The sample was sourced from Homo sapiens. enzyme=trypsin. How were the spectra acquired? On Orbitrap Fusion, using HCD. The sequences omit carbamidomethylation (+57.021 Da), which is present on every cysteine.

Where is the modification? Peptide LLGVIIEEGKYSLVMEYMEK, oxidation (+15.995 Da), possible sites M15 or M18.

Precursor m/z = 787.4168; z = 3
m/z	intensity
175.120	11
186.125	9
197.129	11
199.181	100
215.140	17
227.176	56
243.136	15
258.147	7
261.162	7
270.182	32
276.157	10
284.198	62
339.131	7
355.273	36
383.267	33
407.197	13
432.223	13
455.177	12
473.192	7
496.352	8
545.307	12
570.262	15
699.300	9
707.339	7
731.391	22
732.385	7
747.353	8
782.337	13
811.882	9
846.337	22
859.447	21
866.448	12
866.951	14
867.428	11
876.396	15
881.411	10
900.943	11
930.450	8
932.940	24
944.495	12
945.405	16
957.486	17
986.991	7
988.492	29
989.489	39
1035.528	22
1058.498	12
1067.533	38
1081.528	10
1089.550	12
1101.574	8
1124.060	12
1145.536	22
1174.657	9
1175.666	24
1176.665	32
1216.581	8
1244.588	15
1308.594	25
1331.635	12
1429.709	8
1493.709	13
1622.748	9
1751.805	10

M15 carries the modification: LLGVIIEEGKYSLVM[Oxidation]EYMEK. Supporting ion data: y3 at 407.197, y4 at 570.262 and y5 at 699.300. Fit: M15, not M18.

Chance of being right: 0.99
Annotated peaks:
186.125 → int(GK)
199.181 → a2
215.140 → int(IE-CO)
227.176 → b2
243.136 → int(IE)
258.147 → y2-H2O
270.182 → int(LGV)
276.157 → y2
284.198 → b3
355.273 → a4
383.267 → b4
407.197 → y3
496.352 → b5
570.262 → y4
699.300 → y5
747.353 → y12(2+)
782.337 → y6-CH4SO
811.882 → y13(2+)
846.337 → y6
876.396 → y14(2+)
881.411 → y7-CH4SO
900.943 → y15-CH4SO(2+)
932.940 → y15(2+)
945.405 → y7
957.486 → y16-CH4SO(2+)
989.489 → y16(2+)
1035.528 → y18-CH4SO(2+)
1058.498 → y8
1067.533 → y18(2+)
1081.528 → y9-CH4SO
1124.060 → y19(2+)
1145.536 → y9
1244.588 → y10-CH4SO
1308.594 → y10
1429.709 → y12-CH4SO
1493.709 → y12
1622.748 → y13
1751.805 → y14